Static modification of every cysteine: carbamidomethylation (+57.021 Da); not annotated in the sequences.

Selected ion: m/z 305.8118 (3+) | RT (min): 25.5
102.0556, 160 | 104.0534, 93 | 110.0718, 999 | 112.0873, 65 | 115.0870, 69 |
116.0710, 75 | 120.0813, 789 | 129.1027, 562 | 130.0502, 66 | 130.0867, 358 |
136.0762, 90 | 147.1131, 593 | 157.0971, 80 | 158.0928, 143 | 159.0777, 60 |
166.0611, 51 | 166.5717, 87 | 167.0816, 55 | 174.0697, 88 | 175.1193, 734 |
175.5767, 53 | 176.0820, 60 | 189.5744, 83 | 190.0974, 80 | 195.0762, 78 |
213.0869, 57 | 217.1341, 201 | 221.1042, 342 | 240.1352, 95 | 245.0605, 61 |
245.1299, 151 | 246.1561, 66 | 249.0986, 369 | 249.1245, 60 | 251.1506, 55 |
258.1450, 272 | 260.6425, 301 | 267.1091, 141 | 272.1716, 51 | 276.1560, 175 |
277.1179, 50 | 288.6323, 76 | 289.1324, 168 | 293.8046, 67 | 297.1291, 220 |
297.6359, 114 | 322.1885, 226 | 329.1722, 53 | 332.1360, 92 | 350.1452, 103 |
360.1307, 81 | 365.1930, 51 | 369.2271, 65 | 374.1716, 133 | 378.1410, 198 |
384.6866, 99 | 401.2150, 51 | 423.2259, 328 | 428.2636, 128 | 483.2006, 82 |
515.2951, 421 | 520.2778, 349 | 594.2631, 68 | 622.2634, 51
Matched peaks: 102.06 = a1 | 110.07 = imm. H | 120.08 = imm. F | 129.10 = y1-H2O | 130.09 = y1-NH3 | 147.11 = y1 | 189.57 = b3-H2O 2+ | 217.13 = PF-CO internal | 245.13 = PF internal | 249.10 = EH-H2O internal | 249.12 = FE-CO internal | 258.15 = y2-H2O | 260.64 = y4 2+ | 267.11 = EH internal | 276.16 = y2 | 277.12 = FE internal | 329.17 = y5 2+ | 374.17 = PFE internal | 378.14 = b3-H2O | 384.69 = y6-H2O 2+ | 423.23 = y3 | 520.28 = y4 | 622.26 = b5-H2O
Possible peptides:
#1 EEHPFEK | very high
Modified residues: none
Formula: C41H58N10O14
Calculated mass: 914.4134 Da
Mass error: +0.2 ppm
Cleavages seen: 5 of 6

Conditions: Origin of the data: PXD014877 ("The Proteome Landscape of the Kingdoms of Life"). Recorded for this sample: organism: Gallus gallus; fraction: high-pH fraction 7. Protein cleavage by trypsin. Precursors were fragmented using HCD; instrument: Q Exactive.